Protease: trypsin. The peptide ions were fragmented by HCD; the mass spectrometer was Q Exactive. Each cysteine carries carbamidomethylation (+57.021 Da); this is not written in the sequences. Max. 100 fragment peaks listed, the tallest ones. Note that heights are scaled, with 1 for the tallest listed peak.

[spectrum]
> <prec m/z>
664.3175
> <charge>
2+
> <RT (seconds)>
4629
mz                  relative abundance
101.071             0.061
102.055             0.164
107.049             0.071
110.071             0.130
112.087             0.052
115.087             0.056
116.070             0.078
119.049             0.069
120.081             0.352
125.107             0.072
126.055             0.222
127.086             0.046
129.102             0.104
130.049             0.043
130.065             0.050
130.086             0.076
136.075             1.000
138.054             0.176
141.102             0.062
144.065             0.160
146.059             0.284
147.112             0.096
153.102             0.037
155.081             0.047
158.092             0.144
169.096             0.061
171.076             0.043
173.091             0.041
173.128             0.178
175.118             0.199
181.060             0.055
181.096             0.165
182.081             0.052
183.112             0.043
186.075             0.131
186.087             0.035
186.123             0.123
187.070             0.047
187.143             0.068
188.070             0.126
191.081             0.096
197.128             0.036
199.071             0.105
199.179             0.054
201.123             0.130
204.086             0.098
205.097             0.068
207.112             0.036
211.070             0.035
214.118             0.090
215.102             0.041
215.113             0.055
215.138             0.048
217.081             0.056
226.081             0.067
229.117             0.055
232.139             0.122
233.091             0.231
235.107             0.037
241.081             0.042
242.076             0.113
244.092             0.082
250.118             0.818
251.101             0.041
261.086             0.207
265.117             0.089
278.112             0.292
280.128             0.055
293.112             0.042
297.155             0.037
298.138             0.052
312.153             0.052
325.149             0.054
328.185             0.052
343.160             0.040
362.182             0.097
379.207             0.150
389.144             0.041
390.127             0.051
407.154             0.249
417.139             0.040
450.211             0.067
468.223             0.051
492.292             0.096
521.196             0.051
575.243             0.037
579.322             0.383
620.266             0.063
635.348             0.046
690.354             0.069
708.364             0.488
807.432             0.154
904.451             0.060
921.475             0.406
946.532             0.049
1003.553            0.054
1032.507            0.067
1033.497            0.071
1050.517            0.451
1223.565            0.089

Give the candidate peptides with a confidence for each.
NYENVESLFGR
Conf.: very strong

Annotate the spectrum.
175.118	y1
232.139	y2
379.207	y3
492.292	y4
579.322	y5
708.364	y6
807.432	y7
921.475	y8
1050.517	y9
278.112	b2
407.154	b3
521.196	b4
620.266	b5
158.092	y1-NH3
215.113	y2-NH3
362.182	y3-NH3
690.354	y6-H2O
904.451	y8-NH3
1032.507	y9-H2O
1033.497	y9-NH3
261.086	b2-NH3
389.144	b3-H2O
390.127	b3-NH3
250.118	a2
173.128	int SL-CO
183.112	int SL-H2O
186.123	int NV-CO
199.071	int ES-H2O
201.123	int SL
205.097	int FG
214.118	int NV
217.081	int ES
226.081	int EN-H2O
229.117	int VE
244.092	int EN
265.117	int YE-CO
293.112	int YE
325.149	int ENV-H2O
343.160	int ENV
102.055	immonium E
112.087	immonium R-NH3
120.081	immonium F
136.075	immonium Y

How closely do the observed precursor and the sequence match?
The calculated value is m/z 664.3175, and the resulting error is 0.0 ppm.

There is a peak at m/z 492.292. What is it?
m/z 492.292 is labelled y4, which refers to the last 4 residues (LFGR), charge 1+.